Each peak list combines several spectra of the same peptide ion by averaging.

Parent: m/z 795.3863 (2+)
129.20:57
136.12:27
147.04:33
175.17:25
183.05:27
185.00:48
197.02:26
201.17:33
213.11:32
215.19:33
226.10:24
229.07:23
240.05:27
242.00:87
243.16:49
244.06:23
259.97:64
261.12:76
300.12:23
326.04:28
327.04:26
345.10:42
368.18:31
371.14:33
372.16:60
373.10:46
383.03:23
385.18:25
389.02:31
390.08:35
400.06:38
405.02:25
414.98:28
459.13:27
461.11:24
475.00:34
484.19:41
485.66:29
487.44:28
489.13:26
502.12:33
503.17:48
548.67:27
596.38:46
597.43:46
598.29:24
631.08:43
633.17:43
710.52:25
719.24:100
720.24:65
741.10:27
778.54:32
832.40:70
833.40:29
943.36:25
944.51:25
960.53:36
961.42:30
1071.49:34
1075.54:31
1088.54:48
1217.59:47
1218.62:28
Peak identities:
719.24: y6
242.00: b3-H2O
261.12: y2
832.40: y7
259.97: b3
503.17: y4
1088.54: y9
1217.59: y10
484.19: b5-H2O
960.53: y8
390.08: y3
147.04: y1
502.12: b5
833.40: y7 iso1
1218.62: y10 iso1
741.10: b7-NH3
943.36: y8-NH3
Putative peptide: GSDLEQQLSEIENK
Confidence: confident, 99%
Matched intensity: 35%

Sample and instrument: In terms of species, the sample is from Zea mays. Fragmentation was done with HCD. Fragment masses are of low resolution, good to about 0.5 m/z.